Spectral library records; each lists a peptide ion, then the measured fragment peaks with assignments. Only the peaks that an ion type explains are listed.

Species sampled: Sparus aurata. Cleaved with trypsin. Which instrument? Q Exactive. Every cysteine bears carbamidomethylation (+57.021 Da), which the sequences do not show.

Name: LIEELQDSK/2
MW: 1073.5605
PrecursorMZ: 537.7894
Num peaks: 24
84.045 99 imm. E-H2O
84.081 205 imm. K-NH3
86.097 999 imm. L/I
88.039 36 imm. D
101.071 81 imm. Q
101.107 21 imm. K
102.055 77 imm. E
129.102 214 y1-H2O
130.086 81 y1-NH3
147.112 178 y1
199.180 436 a2
227.174 87 b2
234.144 72 y2
349.170 58 y3
354.163 20 int IEE-H2O
357.175 27 int LQD
372.174 23 int IEE
460.200 25 y4-NH3
477.227 35 y4
590.312 54 y5
719.354 53 y6
830.384 51 y7-H2O
848.396 179 y7
961.477 31 y8
Assignment confidence: 99%

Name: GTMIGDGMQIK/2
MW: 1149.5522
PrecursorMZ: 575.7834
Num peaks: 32
84.045 149 imm. Q-NH3
84.081 438 imm. K-NH3
86.097 999 imm. L/I
88.040 56 imm. D
101.071 141 imm. Q
101.107 54 imm. K
104.053 681 imm. M
129.102 475 y1-H2O
130.086 177 y1-NH3
131.081 87 a2
141.065 48 b2-H2O
143.117 44 int IG-CO
147.112 271 y1
159.076 114 b2
171.112 30 int IG
217.136 161 int MI-CO
233.093 29 int TM
242.149 23 int QI
245.131 37 int MI
260.196 75 y2
272.105 272 b3-H2O
290.116 94 b3
317.126 47 int GMQ
361.116 25 int GDGM
370.243 27 y3-H2O
371.226 37 y3-NH3
388.254 51 y3
691.343 39 y6
730.356 34 y7-H2O
748.362 388 y7
861.444 126 y8
992.489 34 y9
Assignment confidence: 99%

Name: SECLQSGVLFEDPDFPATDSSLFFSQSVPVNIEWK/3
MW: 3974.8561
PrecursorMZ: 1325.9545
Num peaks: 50
274.120 32 int CL
295.142 18 int FF
311.169 124 int PVN
316.163 34 y2-NH3
328.111 27 int DPD
333.189 174 y2
357.175 55 int NIE
360.151 25 int PDF
377.109 108 b3
385.167 90 int PATD
402.177 49 int CLQ
424.253 60 int PVNI
444.220 99 y3-H2O
462.230 112 y3
472.201 22 int PATDS
475.179 23 int DPDF
490.194 46 b4
528.242 31 int PDFPA
553.294 129 int PVNIE
559.230 20 int PATDSS
575.315 50 y4
600.241 30 b5-H2O
618.251 39 b5
689.357 116 y5
705.282 41 b6
739.372 62 int PVNIEW
762.303 35 b7
843.357 76 b8-H2O
861.369 125 b8
867.466 19 y7-H2O
868.456 28 y7-NH3
885.476 999 y7
956.436 48 b9-H2O
974.448 61 b9
984.541 108 y8
1071.578 121 y9
1103.508 22 b10-H2O
1121.524 41 b10
1182.604 36 y10-NH3
1199.627 31 y10
1200.628 36 y10 M+1
1232.555 21 b11-H2O
1250.557 51 b11
1286.668 161 y11
1365.592 43 b12
1433.731 89 y12
1580.797 76 y13
1693.876 22 y14
1694.866 28 y14 M+1
1724.729 44 b15
Assignment confidence: 99%

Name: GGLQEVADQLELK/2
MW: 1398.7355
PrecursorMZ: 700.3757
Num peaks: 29
101.071 513 imm. Q
102.055 346 imm. E
129.102 843 y1-H2O
130.086 604 y1-NH3
147.112 999 y1
200.139 152 a3
228.134 472 b3
260.196 335 y2
299.169 80 int GLQ
315.129 183 int ADQ
339.166 120 b4-NH3
356.191 117 b4
357.175 111 int QEV
371.192 85 int LQE
371.227 156 y3-H2O
389.238 200 y3
428.213 93 int GLQE
485.234 113 b5
502.323 140 y4
577.805 224 y10-H2O++
630.380 236 y5
637.333 95 b7-H2O
745.406 302 y6
816.444 785 y7
915.511 588 y8
1026.544 78 y9-H2O
1044.554 475 y9
1155.586 119 y10-NH3
1172.621 105 y10
Assignment confidence: 99%